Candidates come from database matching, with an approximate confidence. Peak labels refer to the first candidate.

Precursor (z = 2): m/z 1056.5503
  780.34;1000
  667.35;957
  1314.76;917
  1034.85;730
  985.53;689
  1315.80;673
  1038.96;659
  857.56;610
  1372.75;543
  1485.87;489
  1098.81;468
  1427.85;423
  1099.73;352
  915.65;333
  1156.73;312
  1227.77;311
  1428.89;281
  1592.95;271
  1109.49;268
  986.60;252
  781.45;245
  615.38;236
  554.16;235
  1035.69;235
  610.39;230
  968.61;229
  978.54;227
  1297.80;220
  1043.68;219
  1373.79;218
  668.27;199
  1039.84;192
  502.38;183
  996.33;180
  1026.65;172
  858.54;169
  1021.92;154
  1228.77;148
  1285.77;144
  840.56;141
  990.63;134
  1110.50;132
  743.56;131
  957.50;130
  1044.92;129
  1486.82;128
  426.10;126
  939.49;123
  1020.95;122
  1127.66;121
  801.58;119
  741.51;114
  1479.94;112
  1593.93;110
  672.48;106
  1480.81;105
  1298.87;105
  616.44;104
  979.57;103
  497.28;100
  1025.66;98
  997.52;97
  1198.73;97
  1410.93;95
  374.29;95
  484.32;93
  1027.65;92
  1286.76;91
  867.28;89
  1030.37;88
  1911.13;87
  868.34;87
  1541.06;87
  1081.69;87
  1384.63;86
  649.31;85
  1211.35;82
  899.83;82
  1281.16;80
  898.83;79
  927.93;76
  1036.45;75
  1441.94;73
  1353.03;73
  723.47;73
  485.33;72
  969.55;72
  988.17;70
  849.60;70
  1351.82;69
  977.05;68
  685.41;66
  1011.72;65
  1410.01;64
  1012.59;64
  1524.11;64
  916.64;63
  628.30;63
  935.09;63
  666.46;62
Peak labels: 667.35 b6-H2O | 1314.76 y11 | 985.53 y8 | 1315.80 y11 13C | 857.56 y7 | 1098.81 y9 | 1427.85 y12 | 1099.73 y9 13C | 1227.77 y10 | 1428.89 y12 13C | 986.60 y8 13C | 615.38 y5 | 968.61 y8-NH3 | 502.38 y4 | 858.54 y7 13C | 1228.77 y10 13C | 840.56 y7-NH3 | 743.56 y6 | 1127.66 b10 | 616.44 y5 13C | 374.29 y3 | 484.32 y4-H2O | 1541.06 y13 | 1081.69 y9-NH3 | 899.83 y15(2+) | 969.55 y8-NH3 13C | 1351.82 b12-H2O | 685.41 b6 | 935.09 y16(2+)
Proposed peptides:
  E[Carbamidomethyl]GAEQIISEIQNQLQNLK (0.45)
  EGAE[Carbamidomethyl]QIISEIQNQLQNLK (0.25)
  something unlisted (0.30)
Measured neutral mass: 2111.086 Da

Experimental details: The sample under study is from Bacillus subtilis subsp. subtilis str. 168. The digestion used trypsin. Fragmented by CID. MS2 resolution: low (0.5 m/z tolerance).